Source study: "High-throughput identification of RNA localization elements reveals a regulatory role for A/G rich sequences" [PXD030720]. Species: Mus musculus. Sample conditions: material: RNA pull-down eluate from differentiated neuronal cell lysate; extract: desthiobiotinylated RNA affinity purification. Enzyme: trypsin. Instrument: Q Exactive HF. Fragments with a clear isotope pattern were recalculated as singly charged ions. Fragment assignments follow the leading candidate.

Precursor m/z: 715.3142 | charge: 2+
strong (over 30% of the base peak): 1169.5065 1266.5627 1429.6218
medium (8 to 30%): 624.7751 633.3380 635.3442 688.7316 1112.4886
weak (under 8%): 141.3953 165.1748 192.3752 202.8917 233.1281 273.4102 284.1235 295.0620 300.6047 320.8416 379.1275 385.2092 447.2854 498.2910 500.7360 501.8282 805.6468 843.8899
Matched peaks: 1112.4886 y10 | 1169.5065 y11 +G | 1266.5627 y12 +P | 624.7751 y12-H2O(2+) | 233.1281 a2 | 1429.6218 prec | 284.1235 internal-PGE
Likeliest peptide: YPGESDQSFSGQK
Probability: 0.90
Alternatives: n/a
Molecular formula: C61H88N16O24
Monoisotopic mass: 1428.6157 Da
Error: -1.3 ppm
Matched intensity: 67%
Cleavages seen: 3 of 12
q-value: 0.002
Species: Mus musculus
Observed mass: 1428.614 Da